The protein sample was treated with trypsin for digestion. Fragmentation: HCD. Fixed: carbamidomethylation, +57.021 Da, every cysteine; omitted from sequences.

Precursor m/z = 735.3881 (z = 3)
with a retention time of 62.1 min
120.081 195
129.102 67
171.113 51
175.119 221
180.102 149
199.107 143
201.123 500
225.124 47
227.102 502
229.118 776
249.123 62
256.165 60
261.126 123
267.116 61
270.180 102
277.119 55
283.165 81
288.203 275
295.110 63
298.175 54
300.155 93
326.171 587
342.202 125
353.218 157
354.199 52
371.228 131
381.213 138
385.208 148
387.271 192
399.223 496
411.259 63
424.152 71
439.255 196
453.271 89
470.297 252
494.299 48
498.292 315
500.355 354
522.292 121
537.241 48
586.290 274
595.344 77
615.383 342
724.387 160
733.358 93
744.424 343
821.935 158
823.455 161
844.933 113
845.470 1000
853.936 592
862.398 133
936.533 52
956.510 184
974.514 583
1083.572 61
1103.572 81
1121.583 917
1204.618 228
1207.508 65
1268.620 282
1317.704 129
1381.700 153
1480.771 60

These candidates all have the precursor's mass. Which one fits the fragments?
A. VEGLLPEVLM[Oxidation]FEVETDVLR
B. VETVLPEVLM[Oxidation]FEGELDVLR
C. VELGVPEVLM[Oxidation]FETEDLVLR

Option C: VELGVPEVLM[Oxidation]FETEDLVLR. In terms of matched b and y ions, the counts are 5 for A, 6 for B and 22 for C.

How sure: firm
Labelled peaks: 175.119 is y1, 288.203 is y2, 387.271 is y3, 500.355 is y4, 615.383 is y5, 744.424 is y6, 845.470 is y7, 974.514 is y8, 1121.583 is y9, 1268.620 is y10, 1381.700 is y11, 1480.771 is y12, 853.936 is y14^2, 229.118 is b2, 342.202 is b3, 399.223 is b4, 498.292 is b5, 595.344 is b6, 724.387 is b7, 823.455 is b8, 936.533 is b9, 1083.572 is b10, 956.510 is y8-H2O, 1103.572 is y9-H2O, 1204.618 is y10-CH4SO, 1317.704 is y11-CH4SO, 821.935 is y14-CH4SO^2, 844.933 is y14-H2O^2, 381.213 is b4-H2O, 201.123 is a2, 371.228 is a4, 470.297 is a5, 171.113 is int LG, 199.107 is int PE-CO, 227.102 is int PE, 249.123 is int FE-CO, 261.126 is int LM[Oxidation], 267.116 is int M[Oxidation]F-CO, 270.180 is int LGV, 277.119 is int FE, 295.110 is int M[Oxidation]F, 300.155 is int ELG, 326.171 is int VPE, 424.152 is int M[Oxidation]FE, 439.255 is int PEVL, 537.241 is int LM[Oxidation]FE, 586.290 is int PEVLM[Oxidation], 733.358 is int PEVLM[Oxidation]F, 120.081 is F immonium